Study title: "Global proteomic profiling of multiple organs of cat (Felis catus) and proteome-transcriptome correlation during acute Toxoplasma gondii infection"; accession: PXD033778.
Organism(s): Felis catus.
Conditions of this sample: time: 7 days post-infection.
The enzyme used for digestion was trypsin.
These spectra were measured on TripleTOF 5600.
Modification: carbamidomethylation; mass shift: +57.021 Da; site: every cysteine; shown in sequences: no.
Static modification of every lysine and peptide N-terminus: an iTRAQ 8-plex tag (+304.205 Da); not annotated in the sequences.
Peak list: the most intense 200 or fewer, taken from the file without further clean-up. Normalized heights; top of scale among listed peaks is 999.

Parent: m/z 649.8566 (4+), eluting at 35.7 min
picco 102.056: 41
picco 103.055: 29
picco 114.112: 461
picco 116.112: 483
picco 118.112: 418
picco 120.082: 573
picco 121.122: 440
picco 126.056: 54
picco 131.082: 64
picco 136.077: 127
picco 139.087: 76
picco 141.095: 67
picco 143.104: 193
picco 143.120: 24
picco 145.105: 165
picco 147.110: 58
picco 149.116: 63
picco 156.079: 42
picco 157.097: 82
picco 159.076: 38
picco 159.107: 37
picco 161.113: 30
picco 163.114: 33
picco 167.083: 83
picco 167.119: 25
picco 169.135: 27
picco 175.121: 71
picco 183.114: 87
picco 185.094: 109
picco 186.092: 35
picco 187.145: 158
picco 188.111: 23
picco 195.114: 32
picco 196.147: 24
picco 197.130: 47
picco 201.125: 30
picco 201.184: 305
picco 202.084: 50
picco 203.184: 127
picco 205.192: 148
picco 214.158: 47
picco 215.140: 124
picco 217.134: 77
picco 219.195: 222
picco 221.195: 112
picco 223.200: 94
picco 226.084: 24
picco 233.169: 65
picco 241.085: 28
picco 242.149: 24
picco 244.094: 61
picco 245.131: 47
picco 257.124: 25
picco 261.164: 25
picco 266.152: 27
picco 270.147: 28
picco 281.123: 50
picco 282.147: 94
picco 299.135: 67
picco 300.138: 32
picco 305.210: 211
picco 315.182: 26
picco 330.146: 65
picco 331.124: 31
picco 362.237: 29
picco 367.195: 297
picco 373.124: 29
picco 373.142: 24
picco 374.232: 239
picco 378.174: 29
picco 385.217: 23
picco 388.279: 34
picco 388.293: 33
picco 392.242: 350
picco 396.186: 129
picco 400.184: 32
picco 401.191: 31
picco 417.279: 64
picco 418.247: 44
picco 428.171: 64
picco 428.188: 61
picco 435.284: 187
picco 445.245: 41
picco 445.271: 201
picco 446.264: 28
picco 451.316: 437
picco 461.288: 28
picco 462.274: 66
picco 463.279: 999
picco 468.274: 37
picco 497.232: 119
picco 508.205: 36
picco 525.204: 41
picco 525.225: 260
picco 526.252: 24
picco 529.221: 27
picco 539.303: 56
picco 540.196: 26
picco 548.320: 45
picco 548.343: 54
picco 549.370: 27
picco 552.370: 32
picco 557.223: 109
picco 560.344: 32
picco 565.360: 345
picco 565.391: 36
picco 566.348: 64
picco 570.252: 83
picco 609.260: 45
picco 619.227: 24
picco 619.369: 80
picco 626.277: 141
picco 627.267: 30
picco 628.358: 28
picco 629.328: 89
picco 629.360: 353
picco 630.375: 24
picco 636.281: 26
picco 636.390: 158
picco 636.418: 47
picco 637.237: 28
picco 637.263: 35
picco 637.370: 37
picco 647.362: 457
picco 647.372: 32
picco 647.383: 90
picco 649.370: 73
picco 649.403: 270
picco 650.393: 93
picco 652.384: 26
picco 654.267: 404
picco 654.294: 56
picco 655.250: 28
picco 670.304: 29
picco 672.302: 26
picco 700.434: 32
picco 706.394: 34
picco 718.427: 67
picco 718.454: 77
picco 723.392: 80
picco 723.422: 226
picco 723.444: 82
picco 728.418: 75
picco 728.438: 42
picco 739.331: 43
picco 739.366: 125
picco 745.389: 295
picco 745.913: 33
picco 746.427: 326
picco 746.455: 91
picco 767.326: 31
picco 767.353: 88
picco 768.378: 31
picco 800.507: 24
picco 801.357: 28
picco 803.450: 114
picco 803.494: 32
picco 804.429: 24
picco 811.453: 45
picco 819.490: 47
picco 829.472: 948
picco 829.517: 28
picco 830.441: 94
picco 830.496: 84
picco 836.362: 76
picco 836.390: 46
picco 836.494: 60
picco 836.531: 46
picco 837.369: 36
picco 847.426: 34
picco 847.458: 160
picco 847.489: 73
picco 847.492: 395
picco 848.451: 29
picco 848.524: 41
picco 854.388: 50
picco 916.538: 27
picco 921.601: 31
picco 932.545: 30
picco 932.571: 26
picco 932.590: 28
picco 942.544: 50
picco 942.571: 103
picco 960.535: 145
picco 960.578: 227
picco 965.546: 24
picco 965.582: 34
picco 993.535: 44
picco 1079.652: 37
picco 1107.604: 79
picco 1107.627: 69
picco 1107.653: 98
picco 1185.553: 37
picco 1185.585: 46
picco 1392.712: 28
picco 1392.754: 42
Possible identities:
  SAPSVTLFPPSNEELSANK | 99%
PTMs: only the fixed ones | Intensity explained: 49% | Bond coverage: 14 of 18 | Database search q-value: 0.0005
Peak identities:
- 114.112: reporter ion
- 116.112: reporter ion
- 118.112: reporter ion
- 121.122: reporter ion
- 131.082: internal SA-CO
- 159.076: internal SA
- 167.119: internal PP-CO
- 187.145: internal TL-CO
- 195.114: internal PP
- 215.140: internal TL
- 281.123: internal PSN-H2O
- 299.135: internal PSN
- 300.138: internal PSN isotope
- 305.210: whole tag
- 331.124: internal SNE
- 392.242: b1
- 396.186: internal PPSN
- 435.284: a2
- 445.271: b2-H2O
- 451.316: y1
- 463.279: b2
- 525.225: internal PPSNE
- 548.343: y2-NH3
- 565.360: y2
- 619.369: y3-NH3
- 629.360: b4-H2O
- 636.390: y3
- 647.362: b4
- 654.267: internal PPSNEE
- 670.304: internal PSNEEL
- 706.394: y4-NH3
- 723.422: y4
- 728.418: b5-H2O
- 745.389: y11++
- 746.427: b5
- 819.490: y5-NH3
- 829.472: b6-H2O
- 836.494: y5
- 847.489: b6
- 932.571: a7
- 942.544: b7-H2O
- 960.578: b7
- 965.546: y6
- 1107.627: b8
- 1392.712: y10